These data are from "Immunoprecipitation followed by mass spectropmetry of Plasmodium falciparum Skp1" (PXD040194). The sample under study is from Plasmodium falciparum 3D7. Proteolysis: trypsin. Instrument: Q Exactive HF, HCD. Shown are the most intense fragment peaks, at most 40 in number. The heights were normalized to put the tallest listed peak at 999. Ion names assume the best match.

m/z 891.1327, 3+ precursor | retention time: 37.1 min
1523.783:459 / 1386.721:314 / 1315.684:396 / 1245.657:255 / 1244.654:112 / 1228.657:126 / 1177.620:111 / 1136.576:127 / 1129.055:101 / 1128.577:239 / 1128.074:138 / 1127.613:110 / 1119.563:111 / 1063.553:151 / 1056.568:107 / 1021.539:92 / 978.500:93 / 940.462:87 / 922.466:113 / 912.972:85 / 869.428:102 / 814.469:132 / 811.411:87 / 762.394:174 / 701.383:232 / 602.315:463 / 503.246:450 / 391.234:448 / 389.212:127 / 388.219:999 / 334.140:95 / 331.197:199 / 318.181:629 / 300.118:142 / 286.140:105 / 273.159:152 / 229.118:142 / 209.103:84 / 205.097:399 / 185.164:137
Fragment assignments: b2 at 205.097 | int HA at 209.103 | int VE at 229.118 | int VEG at 286.140 | b3 at 318.181 | y3 at 331.197 | int MTT at 334.140 | y4 at 388.219 | y5 at 503.246 | y6 at 602.315 | y7 at 701.383 | y15^2+ at 762.394 | y8 at 814.469 | y18^2+ at 912.972 | y19^2+ at 978.500 | y10 at 1056.568 | y21^2+ at 1063.553 | y22-NH3^2+ at 1119.563 | y11 at 1127.613 | y22^2+ at 1128.074 | y22^2+ isotope at 1128.577 | y12 at 1228.657 | y13 at 1315.684 | y14 at 1386.721 | y15 at 1523.783
Best candidate: FGIVEGLMTTVHASTANQLVVDGPSK
Estimated confidence: 99%
PTMs: none; Elemental formula: C117H191N31O38S; Monoisotopic mass: 2670.3687 Da; Precursor mass error: +2.8 ppm; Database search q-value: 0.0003; Protein: Glyceraldehyde-3-phosphate dehydrogenase (PF3D7_1462800, Q8IKK7); Taxon: Plasmodium falciparum; Measured neutral mass: 2670.376 Da; Order taken from the database: F1-G2, G6-L7, T9-V11, N17-Q18, P24-K26